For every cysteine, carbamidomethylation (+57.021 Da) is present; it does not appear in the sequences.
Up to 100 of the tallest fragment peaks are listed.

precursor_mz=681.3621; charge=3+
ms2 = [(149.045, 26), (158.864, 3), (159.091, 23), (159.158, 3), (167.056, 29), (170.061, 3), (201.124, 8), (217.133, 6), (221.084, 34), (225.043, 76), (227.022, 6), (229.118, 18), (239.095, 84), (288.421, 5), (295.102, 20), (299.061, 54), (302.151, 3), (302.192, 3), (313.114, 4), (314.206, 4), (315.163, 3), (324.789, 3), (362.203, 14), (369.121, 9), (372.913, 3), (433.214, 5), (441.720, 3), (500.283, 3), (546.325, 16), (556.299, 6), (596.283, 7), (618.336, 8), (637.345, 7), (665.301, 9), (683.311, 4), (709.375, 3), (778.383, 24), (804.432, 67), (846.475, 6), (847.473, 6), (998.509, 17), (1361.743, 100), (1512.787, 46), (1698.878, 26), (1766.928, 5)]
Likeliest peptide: (pyro)-QLHAYSLPFGVSNVAISQK
P(correct): 0.90
Mods: cyclisation to pyroglutamate on the N-terminus | Monoisotopic mass: 2041.0633 Da | Mass error: +0.6 ppm | Share of listed intensity explained: 11% | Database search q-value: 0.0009 | Protein match: WD repeat-containing protein 46 (wdr-46, Q19873) | Organism: Caenorhabditis elegans | Observed mass: 2041.064 Da | Order not shown by the fragments: Q1-A4, L7-V11, S12-V14, A15-I16, S17-K19
Explained peaks: 778.383 is b7-H2O, 546.325 is y5, 362.203 is y3, 665.301 is b6-H2O, 596.283 is b5, 847.473 is y8 isotope, 846.475 is y8, 433.214 is b4, 683.311 is b6

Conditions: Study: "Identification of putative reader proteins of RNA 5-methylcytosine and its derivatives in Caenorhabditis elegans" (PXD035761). The sample analysed here came from Caenorhabditis elegans. Sample details: material: whole worm lysate, RNA bait pulldown; time: gravid adult; medium: NGM plates with E. coli HB101. Digestion: trypsin. The peptides were measured on Q Exactive. Charge deconvolution was applied to those fragments whose charge was readable.